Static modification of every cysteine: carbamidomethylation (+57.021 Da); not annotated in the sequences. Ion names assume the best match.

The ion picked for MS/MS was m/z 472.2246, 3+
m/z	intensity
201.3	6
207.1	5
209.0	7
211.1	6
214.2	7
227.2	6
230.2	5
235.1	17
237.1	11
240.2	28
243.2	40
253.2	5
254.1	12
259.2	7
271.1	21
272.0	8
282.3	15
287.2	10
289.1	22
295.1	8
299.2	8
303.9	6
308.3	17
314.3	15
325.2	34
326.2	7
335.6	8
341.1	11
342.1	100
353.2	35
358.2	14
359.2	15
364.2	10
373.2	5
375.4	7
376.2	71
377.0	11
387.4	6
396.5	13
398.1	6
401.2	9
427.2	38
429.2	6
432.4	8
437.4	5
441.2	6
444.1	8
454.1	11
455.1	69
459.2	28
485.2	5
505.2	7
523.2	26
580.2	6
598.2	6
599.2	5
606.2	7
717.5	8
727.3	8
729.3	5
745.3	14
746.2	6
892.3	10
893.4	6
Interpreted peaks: 289.1 = y3 | 376.2 = y4 | 523.2 = y5 | 335.6 = y6^2 | 398.1 = b3 | 598.2 = b5 | 745.3 = b6 | 373.2 = b6^2 | 892.3 = b7 | 271.1 = y3-18 | 358.2 = y4-18 | 359.2 = y4-17 | 505.2 = y5-18 | 580.2 = b5-18 | 727.3 = b6-18 | 364.2 = b6-18^2 | 377.0 = y4 iso1 | 746.2 = b6 iso1 | 893.4 = b7 iso1
Sequence: YPHVTFFM(ox)SGGR
Confidence: almost certain, 99%
PTMs: oxidation on M8; Intensity explained: 28%; Cleavages seen: 6 of 11; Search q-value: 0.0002; Protein's organism: Bacillus subtilis; Precursor neutral mass: 1413.652 Da; Residues whose order the peaks leave open: Y1-H3, V4-T5, G10-R12

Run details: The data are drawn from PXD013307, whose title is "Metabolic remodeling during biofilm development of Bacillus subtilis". Sample: Bacillus subtilis subsp. subtilis NCIB 3610 = ATCC 6051 = DSM 10. The proteins underwent trypsin digestion. These are HCD spectra. Fragment m/z values are accurate only to about 0.5.